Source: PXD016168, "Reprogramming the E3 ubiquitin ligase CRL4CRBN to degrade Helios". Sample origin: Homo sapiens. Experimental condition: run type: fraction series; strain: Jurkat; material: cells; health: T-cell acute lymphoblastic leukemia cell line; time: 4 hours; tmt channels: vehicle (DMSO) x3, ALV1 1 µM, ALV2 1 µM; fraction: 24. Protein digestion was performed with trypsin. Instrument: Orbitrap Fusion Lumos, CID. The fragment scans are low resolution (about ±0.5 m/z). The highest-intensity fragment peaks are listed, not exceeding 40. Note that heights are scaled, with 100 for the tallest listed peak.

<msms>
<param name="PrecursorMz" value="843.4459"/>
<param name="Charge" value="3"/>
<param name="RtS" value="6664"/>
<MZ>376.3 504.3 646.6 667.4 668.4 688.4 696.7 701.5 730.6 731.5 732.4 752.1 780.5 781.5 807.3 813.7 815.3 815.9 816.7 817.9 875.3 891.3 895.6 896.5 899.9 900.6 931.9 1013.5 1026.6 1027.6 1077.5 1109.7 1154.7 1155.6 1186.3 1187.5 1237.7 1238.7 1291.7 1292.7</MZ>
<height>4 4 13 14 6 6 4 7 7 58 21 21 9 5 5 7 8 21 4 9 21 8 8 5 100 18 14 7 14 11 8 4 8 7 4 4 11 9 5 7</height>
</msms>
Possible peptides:
#1 [+229.1629]-LGQSDPAPLQ[+0.9840]HQMDIYQK[+229.1629] [0.65]
#2 [+229.1629]-LGQ[+0.9840]SDPAPLQHQMDIYQK[+229.1629] [0.15]
#3 [+229.1629]-LGQSDPAPLQHQ[+0.9840]MDIYQK[+229.1629] [0.15]
The site of the modification is ambiguous.
Assigned peaks, assuming the first: y1 at 376.3, y2 at 504.3, y8++ at 646.6, y3 at 667.4, y3 iso1 at 668.4, b5 at 730.6, b12++ at 752.1, y4 at 780.5, y4 iso1 at 781.5, y11++ at 815.9, b13++ at 817.9, b14++ at 875.3, y5 at 895.6, y5 iso1 at 896.5, y13++ at 899.9, b15++ at 931.9, y6 at 1026.6, y6 iso1 at 1027.6, b17++ at 1077.5, y7 at 1154.7, y7 iso1 at 1155.6, b10 at 1237.7, b10 iso1 at 1238.7, y8 at 1291.7